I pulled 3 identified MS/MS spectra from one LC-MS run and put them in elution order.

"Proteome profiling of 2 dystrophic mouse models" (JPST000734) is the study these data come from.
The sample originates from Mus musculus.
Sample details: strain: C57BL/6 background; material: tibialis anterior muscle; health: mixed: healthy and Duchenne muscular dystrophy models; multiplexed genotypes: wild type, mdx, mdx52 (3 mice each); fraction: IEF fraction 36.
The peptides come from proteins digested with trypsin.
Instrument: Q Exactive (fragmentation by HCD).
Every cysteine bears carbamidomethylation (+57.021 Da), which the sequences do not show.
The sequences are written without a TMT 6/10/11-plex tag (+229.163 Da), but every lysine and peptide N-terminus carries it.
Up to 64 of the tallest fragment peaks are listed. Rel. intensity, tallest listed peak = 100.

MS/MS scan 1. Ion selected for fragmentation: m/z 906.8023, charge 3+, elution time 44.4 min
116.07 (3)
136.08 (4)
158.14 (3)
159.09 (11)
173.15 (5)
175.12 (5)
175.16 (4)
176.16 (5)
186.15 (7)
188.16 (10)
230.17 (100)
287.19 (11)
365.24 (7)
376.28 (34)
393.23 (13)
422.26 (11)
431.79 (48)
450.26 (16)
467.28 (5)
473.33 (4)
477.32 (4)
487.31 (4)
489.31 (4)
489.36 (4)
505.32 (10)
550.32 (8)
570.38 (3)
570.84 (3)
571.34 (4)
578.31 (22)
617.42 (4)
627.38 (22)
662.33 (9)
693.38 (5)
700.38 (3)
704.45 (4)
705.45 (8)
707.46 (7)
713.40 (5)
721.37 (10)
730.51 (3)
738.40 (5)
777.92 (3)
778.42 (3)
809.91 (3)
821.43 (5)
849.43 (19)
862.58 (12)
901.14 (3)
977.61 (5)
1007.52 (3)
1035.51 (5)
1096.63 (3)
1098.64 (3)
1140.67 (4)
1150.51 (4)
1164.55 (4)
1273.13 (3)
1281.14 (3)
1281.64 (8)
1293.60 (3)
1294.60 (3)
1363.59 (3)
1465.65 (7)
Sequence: YGQE(me)QWEEGDLYDKEK [90%]
Explained peaks: {"imm. Y": 136.08, "imm. W": 159.09, "whole tag": 230.17, "a(1)": 365.24, "y(1)": 376.28, "b(1)": 393.23, "a(2)": 422.26, "y(3)++": 431.79, "b(2)": 450.26, "y(2)-H2O": 487.31, "y(4)++": 489.31, "y(2)": 505.32, "a(3)": 550.32, "y(5)++": 570.84, "y(5)++ isotope": 571.34, "b(3)": 578.31, "y(6)++": 627.38, "a(4)": 693.38, "y(8)++": 713.40, "b(4)": 721.37, "y(9)++": 777.92, "y(9)++ isotope": 778.42, "a(5)": 821.43, "b(5)": 849.43, "y(3)": 862.58, "y(4)": 977.61, "a(6)": 1007.52, "b(6)": 1035.51, "y(5)": 1140.67, "b(7)": 1164.55, "b(8)": 1293.60, "b(8) isotope": 1294.60, "b(10)": 1465.65}

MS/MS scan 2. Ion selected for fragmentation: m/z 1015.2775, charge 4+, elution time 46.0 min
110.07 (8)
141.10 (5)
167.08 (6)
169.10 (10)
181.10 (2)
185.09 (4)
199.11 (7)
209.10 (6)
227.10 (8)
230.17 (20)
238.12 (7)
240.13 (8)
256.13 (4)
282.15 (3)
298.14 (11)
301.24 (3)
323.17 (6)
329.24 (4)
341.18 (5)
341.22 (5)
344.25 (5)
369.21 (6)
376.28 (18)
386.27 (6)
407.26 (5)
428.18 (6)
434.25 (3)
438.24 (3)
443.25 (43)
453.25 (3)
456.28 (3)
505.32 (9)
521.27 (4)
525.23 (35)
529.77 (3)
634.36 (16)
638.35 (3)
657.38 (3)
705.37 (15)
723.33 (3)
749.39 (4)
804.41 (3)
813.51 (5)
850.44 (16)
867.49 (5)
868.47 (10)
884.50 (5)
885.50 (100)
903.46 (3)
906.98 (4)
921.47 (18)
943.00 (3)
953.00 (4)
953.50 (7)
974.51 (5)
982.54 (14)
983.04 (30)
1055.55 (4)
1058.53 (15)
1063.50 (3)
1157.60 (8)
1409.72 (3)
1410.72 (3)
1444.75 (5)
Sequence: RSPLSDPPSQDPTPAATPEAPSAISTVVHATDEEK selected as M+1 [99%]
Explained peaks: {"imm. H": 110.07, "internal PA-CO": 141.10, "internal SP-H2O": 167.08, "internal PA": 169.10, "internal PT-H2O": 181.10, "internal SP": 185.09, "internal PT": 199.11, "internal HA": 209.10, "internal PE": 227.10, "whole tag": 230.17, "internal APS-H2O": 238.12, "internal PAA": 240.13, "internal APS": 256.13, "internal PPS": 282.15, "internal PEA": 298.14, "internal TPAA": 341.18, "internal PSAI": 369.21, "y(1)": 376.28, "b(1)": 386.27, "internal PSQD": 428.18, "b(6)-H2O++": 434.25, "internal PTPAA": 438.24, "b(6)++": 443.25, "y(10)+++": 453.25, "b(2)-NH3": 456.28, "y(2)": 505.32, "internal PPSQD": 525.23, "y(7)++": 529.77, "y(3)": 634.36, "b(11)++": 705.37, "y(4)": 749.39, "b(13)++": 804.41, "y(5)": 850.44, "b(6)-H2O": 867.49, "b(6)-NH3": 868.47, "b(6)": 885.50, "y(6)-H2O": 903.46, "y(15)++": 906.98, "y(6)": 921.47, "b(17)++": 974.51, "y(18)++": 1055.55, "y(7)": 1058.53, "y(8)": 1157.60, "b(11)": 1409.72, "b(11) isotope": 1410.72, "y(11)": 1444.75}

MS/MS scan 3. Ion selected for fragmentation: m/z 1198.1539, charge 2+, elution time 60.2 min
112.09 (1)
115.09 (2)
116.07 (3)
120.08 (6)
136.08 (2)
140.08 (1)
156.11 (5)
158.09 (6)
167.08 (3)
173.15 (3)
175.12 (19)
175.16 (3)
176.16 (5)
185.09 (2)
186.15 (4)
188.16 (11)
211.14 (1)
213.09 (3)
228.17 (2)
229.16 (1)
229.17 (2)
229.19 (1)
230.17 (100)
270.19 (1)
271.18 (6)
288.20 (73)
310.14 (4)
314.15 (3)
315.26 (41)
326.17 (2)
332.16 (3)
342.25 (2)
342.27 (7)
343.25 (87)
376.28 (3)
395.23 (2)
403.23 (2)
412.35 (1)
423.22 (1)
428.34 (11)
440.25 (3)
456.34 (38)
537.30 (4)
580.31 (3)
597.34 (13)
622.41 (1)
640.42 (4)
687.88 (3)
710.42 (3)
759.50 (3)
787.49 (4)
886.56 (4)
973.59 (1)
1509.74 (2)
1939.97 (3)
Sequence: LLPSFVSSENAFYLPPDLR selected as M+1 [98%]
Explained peaks: {"imm. R-NH3": 112.09, "imm. F": 120.08, "imm. Y": 136.08, "y(1)-NH3": 158.09, "internal PS-H2O": 167.08, "y(1)": 175.12, "internal PS": 185.09, "internal LP": 211.14, "internal PD": 213.09, "whole tag": 230.17, "y(2)-H2O": 270.19, "y(2)-NH3": 271.18, "y(2)": 288.20, "internal PPD": 310.14, "internal PSF-H2O": 314.15, "a(1)": 315.26, "internal PDL": 326.17, "internal PSF": 332.16, "b(1)": 343.25, "y(3)": 403.23, "internal LPPD": 423.22, "a(2)": 428.34, "b(2)": 456.34, "y(5)-NH3": 580.31, "y(5)": 597.34, "b(4)-H2O": 622.41, "b(4)": 640.42, "y(6)": 710.42, "a(5)": 759.50, "b(5)": 787.49, "b(6)": 886.56, "b(7)": 973.59}